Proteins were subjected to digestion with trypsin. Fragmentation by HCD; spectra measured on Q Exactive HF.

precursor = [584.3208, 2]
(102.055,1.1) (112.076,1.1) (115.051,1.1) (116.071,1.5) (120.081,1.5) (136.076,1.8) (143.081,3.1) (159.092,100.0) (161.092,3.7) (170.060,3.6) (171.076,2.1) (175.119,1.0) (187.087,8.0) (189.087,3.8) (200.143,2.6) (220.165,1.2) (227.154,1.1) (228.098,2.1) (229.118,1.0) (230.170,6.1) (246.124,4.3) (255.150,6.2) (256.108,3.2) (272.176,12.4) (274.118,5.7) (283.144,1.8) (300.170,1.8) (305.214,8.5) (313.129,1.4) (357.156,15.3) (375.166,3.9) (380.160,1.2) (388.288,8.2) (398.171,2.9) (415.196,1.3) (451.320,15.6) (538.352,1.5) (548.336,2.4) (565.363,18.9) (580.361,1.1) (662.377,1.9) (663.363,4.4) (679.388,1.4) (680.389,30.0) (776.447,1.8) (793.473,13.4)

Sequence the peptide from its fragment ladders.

Precursor m/z = 584.3208, charge = 2+, neutral mass = 1166.627 Da.

With water plus a proton (19.018) as the starting point, the y ladder from the C-terminus reads:
y1 451.320: +432.302 = K(+304.21)
y2 565.363: +114.043 = N
y3 680.389: +115.026 = D
y4 793.473: +113.084 = L/I
MH+ exceeds the last y ion by 374.16, corresponding to a gap, not read here

b series, N-terminal end first, starting from the mass of a proton (1.007):
b2 189.087: +188.080 = maybe G + M, or S + T; order not shown
b3 375.166: +186.079 = W

So far the sequence reads [188.080 Da]WLDNK[TMTpro], with masses in place of the unread parts. Read L as L or I.

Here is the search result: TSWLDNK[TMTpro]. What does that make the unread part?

TS weighs 188.080, for the gap of 188.080.
Calculated mass 1166.626 Da; observed 1166.627 Da.

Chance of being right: 0.98
Ions assigned:
imm(W) 159.092
a2 161.092
b2-H2O 171.076
b2 189.087
int. LD 229.118
int. SW-CO 246.124
int. SW-H2O 256.108
int. WL-CO 272.176
int. SW 274.118
int. WL 300.170
whole tag 305.214
b3-H2O 357.156
b3 375.166
int. WLD 415.196
y1 451.320
y2-NH3 548.336
y2 565.363
y3-H2O 662.377
y3-NH3 663.363
y3 680.389
y4-NH3 776.447
y4 793.473